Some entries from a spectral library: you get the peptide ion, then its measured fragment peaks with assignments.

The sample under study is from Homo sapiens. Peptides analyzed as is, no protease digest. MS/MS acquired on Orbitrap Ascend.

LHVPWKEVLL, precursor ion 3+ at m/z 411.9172
(110.0714; 9) = H immonium
(120.0808; 5)
(129.1024; 9)
(130.0652; 7)
(132.1020; 36) = y1
(159.0917; 4) = W immonium
(166.0613; 7)
(178.1340; 3)
(183.1130; 6)
(185.1654; 4)
(197.1645; 4)
(201.1235; 9)
(209.1399; 5) = HV-CO internal
(223.1555; 10) = a2
(234.1239; 17)
(237.1348; 8) = HV internal
(251.1504; 100) = b2
(256.1449; 6) = PW-CO internal
(271.1810; 3)
(284.1395; 12) = PW internal
(301.1658; 7)
(332.2084; 3) = b3-H2O
(350.2189; 95) = b3
(357.2138; 4) = KEV internal
(359.1861; 3)
(362.1827; 7)
(367.2702; 5)
(377.1596; 5)
(383.2080; 3) = VPW internal
(389.2060; 3)
(442.3027; 5)
(452.2879; 3)
(470.2970; 9) = KEVL internal
(523.2675; 10)
(541.2787; 8) = PWKE internal
(545.2662; 4)
(579.3658; 3)
(605.3579; 3) = a5
(612.3517; 10)
(622.3335; 9)
(624.3851; 3)
(630.3555; 4)
(633.3526; 13) = b5
(640.3459; 25) = PWKEV internal
(650.3763; 9)
(654.3625; 7)
(708.4091; 8)
(711.4213; 6)
(725.4367; 22)
(739.4152; 13)
(753.4301; 25) = PWKEVL internal
(759.3918; 6)
(761.4442; 6) = b6
(823.6409; 8)
(824.5046; 8)
(852.5015; 9)
(872.4807; 25) = b7-H2O
(874.5287; 3)
(890.4894; 35) = b7
(961.5626; 21) = a8
(971.5436; 4) = b8-H2O
(989.5547; 34) = b8
(1003.5750; 12)
(1074.6471; 8)
Confidence: 99%

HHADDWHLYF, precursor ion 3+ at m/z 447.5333
(110.0714; 16) = H immonium
(119.0494; 2)
(120.0756; 3)
(120.0809; 42) = F immonium
(132.1019; 10)
(133.0858; 2)
(136.0759; 16) = Y immonium
(149.0235; 30)
(149.0449; 14)
(157.1340; 3)
(166.0864; 15) = y1
(167.0342; 3)
(187.1439; 2)
(203.1391; 14)
(223.0644; 13)
(225.0433; 6)
(227.0392; 3)
(231.0998; 4) = b4++
(234.1029; 2)
(258.0984; 4)
(275.1251; 12) = b2
(301.0760; 4)
(326.9857; 6)
(328.1516; 2) = b3-H2O
(341.0180; 27)
(343.0158; 100)
(344.9975; 2)
(359.0293; 20)
(361.0268; 56)
(365.1430; 2)
(367.6538; 2)
(368.2115; 3)
(370.4187; 3)
(381.6509; 4) = b6++
(382.7213; 3)
(390.1543; 2)
(411.1785; 2)
(427.1782; 2)
(429.0894; 13)
(429.1538; 4)
(429.1888; 4)
(431.0873; 21)
(439.1717; 2) = DWH internal
(441.1760; 2) = b7-H2O++
(452.2253; 4)
(468.1827; 2)
(480.2199; 8)
(492.7237; 3)
(551.2964; 4)
(576.2167; 6) = b5
(579.2895; 28) = y4
(593.3051; 4)
(625.2401; 3)
(650.3257; 6)
(657.2969; 4)
(664.3334; 5)
(664.3887; 3)
(692.3721; 29)
(734.2960; 6) = a6
(762.2944; 17) = b6
(763.4102; 14)
(871.3591; 64) = a7
(899.3557; 66) = b7
(1012.4375; 16) = b8
Confidence: 99%

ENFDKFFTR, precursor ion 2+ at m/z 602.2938
(110.0714; 2)
(120.0809; 22) = F immonium
(129.1024; 15)
(136.0758; 8)
(173.1286; 3)
(175.1194; 8) = y1
(181.0609; 4)
(182.0817; 3)
(185.0923; 2)
(186.1241; 2)
(187.1081; 2)
(201.1237; 5)
(221.1289; 8)
(226.0825; 9) = b2-H2O
(233.1653; 2)
(243.1344; 4)
(244.0929; 5) = b2
(276.1665; 7) = y2
(329.1019; 2)
(367.2079; 3)
(402.2456; 3)
(423.2346; 13) = y3
(426.2000; 2)
(427.1822; 4)
(473.2838; 6)
(481.2502; 2)
(488.2557; 3)
(539.2847; 3)
(543.7723; 5)
(544.3211; 9)
(558.2733; 3)
(570.3040; 32) = y4
(593.7886; 10)
(597.3014; 16)
(607.3572; 2)
(626.3134; 7)
(675.3647; 7)
(682.8555; 6)
(686.3528; 3)
(698.4005; 18) = y5
(740.3685; 11)
(763.3414; 3) = b6-H2O
(776.2890; 2)
(789.9012; 10)
(790.3876; 15)
(813.4268; 23) = y6
(840.4276; 4)
(905.3333; 4)
(943.5483; 5)
(956.4840; 14)
(960.4932; 22) = y7
(975.5083; 9)
(976.4708; 2)
(997.5085; 6)
(1015.5259; 2)
(1057.5234; 5)
(1074.5355; 12) = y8
(1085.5017; 3)
(1104.5463; 3)
(1117.4957; 4)
(1168.5508; 8)
(1185.5704; 100)
(1203.5809; 97) = precursor
(1203.7119; 21)
Confidence: 99%

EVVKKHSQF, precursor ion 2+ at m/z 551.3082
(129.1024; 3)
(175.1192; 2)
(183.1132; 3)
(201.1237; 8) = a2
(211.1079; 1) = b2-H2O
(216.0979; 1)
(229.1179; 2) = b2
(231.1244; 1)
(276.1348; 2) = y2-H2O
(277.1190; 1) = y2-NH3
(387.7173; 1) = y6++
(450.7555; 1)
(486.7863; 1) = y8++
(518.2374; 4) = y4
(524.7858; 1)
(533.7916; 3)
(543.2964; 1)
(584.3788; 1) = b5
(646.3301; 4) = y5
(685.4172; 1)
(703.4252; 2) = b6-H2O
(774.4259; 7) = y6
(855.4824; 2) = y7-H2O
(873.4995; 14) = y7
(883.4825; 2)
(901.4937; 3)
(918.5150; 6) = b8-H2O
(927.5047; 1)
(936.5286; 5) = b8
(954.5447; 3)
(1023.5732; 3)
(1041.5820; 3)
(1055.5996; 1)
(1065.5723; 11)
(1083.5992; 80)
(1101.6099; 100) = precursor
Confidence: 99%

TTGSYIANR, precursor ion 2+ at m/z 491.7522
(112.0505; 4)
(112.0756; 4)
(129.1022; 9)
(130.0863; 11)
(136.0619; 6)
(136.0758; 7) = Y immonium
(143.1182; 7)
(155.0816; 5)
(157.0973; 12)
(171.0766; 5)
(171.1130; 6)
(175.1078; 13) = a2
(175.1190; 21) = y1
(181.0609; 6)
(185.0922; 6) = b2-H2O
(189.1236; 7)
(199.0716; 4)
(203.1030; 12) = b2
(213.1234; 5)
(240.1395; 5)
(242.1133; 4) = b3-H2O
(312.1778; 20)
(360.1989; 13) = y3
(363.1548; 6)
(368.7396; 5)
(371.6960; 49)
(382.2180; 5)
(397.7240; 7)
(407.2142; 8)
(411.2466; 38)
(418.2041; 6)
(422.1676; 10)
(440.1779; 5)
(473.2834; 10) = y4
(482.7562; 5)
(483.2555; 7)
(524.3301; 15)
(535.2502; 5)
(576.3251; 10)
(611.3630; 23)
(636.3463; 18) = y5
(637.4034; 9)
(645.3338; 14)
(665.3970; 4)
(673.3754; 21)
(708.4163; 44)
(723.3799; 14) = y6
(742.3822; 35)
(762.3807; 4)
(765.4359; 55)
(780.4000; 100) = y7
(794.4420; 36)
(813.4232; 10)
(852.4683; 16)
(865.5147; 16)
(881.4421; 6) = y8
(884.4555; 4)
(893.5112; 15)
(920.4589; 13)
(945.4829; 9)
(963.5013; 87)
(981.4254; 9)
(981.5078; 15)
(981.5933; 14)
Confidence: 99%